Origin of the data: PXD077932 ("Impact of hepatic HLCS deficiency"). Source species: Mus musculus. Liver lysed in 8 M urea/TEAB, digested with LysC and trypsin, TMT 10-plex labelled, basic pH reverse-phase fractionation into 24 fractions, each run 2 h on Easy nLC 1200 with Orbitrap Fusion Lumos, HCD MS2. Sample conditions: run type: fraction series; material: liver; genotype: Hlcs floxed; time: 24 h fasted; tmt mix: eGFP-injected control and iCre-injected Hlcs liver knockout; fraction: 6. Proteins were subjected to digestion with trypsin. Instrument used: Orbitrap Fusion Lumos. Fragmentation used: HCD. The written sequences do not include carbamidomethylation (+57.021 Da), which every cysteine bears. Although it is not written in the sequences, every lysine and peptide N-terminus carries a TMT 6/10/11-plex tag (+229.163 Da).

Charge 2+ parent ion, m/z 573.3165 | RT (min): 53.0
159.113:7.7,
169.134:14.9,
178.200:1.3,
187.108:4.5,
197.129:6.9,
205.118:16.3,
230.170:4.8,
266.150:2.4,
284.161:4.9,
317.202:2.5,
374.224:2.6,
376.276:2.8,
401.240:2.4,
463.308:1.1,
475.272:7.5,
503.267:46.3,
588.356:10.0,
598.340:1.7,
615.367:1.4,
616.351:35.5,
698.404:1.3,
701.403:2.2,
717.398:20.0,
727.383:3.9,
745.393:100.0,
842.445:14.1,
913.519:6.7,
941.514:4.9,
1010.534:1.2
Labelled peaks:
- internal PV-28, 169.13
- y2-18, 187.11
- internal PV, 197.13
- y2, 205.12
- cleaved tag, 230.17
- internal PVS-18, 266.15
- internal PVS, 284.16
- b1, 317.20
- b2, 374.22
- y4, 401.24
- a3, 475.27
- b3, 503.27
- a4, 588.36
- b4-18, 598.34
- b4, 616.35
- a5, 717.40
- b5-18, 727.38
- b5, 745.39
- b6, 842.45
- a7, 913.52
- b7, 941.51
- b8-18, 1010.53
Best hit: SGEIEPVSV (very strong)
Explained intensity: 95% | Cleavages seen: 7 of 8 | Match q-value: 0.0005 | Neutral mass: 1144.618 Da | Peptide ends: one end was not made by the enzyme | Residues the ladder does not order: S8-V9